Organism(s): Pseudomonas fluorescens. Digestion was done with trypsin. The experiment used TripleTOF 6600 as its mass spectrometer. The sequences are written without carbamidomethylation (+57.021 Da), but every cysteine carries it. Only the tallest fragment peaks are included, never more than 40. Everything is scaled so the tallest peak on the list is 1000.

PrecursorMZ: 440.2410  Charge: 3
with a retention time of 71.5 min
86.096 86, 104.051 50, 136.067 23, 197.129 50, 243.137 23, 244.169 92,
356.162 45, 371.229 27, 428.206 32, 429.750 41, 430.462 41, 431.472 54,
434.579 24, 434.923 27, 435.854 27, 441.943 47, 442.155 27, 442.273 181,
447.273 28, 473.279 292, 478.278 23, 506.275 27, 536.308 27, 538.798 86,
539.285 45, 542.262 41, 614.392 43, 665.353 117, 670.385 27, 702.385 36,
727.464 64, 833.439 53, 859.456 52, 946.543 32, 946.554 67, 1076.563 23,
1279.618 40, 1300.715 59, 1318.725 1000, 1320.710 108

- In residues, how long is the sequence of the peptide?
  Peptide length = 11 residues.

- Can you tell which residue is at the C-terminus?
  Lysine, K.

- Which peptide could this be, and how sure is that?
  {"ELMSMIKLEPK": "99%"}

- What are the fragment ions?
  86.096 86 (imm(L/I)), 104.051 50 (imm(M)), 136.067 23 (unassigned), 197.129 50 (unassigned), 243.137 23 (b2), 244.169 92 (y2),
356.162 45 (b3-H2O), 371.229 27 (internal KLE), 428.206 32 (unassigned), 429.750 41 (unassigned), 430.462 41 (unassigned), 431.472 54 (unassigned),
434.579 24 (unassigned), 434.923 27 (unassigned), 435.854 27 (unassigned), 441.943 47 (unassigned), 442.155 27 (unassigned), 442.273 181 (unassigned),
447.273 28 (unassigned), 473.279 292 (y8++), 478.278 23 (unassigned), 506.275 27 (unassigned), 536.308 27 (unassigned), 538.798 86 (y9++),
539.285 45 (unassigned), 542.262 41 (unassigned), 614.392 43 (y5), 665.353 117 (unassigned), 670.385 27 (unassigned), 702.385 36 (unassigned),
727.464 64 (y6), 833.439 53 (b7), 859.456 52 (unassigned), 946.543 32 (unassigned), 946.554 67 (unassigned), 1076.563 23 (y9),
1279.618 40 (unassigned), 1300.715 59 (unassigned), 1318.725 1000 (precursor), 1320.710 108 (unassigned)

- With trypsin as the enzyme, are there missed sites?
  Yes, 1; the enzyme did not cut after K7.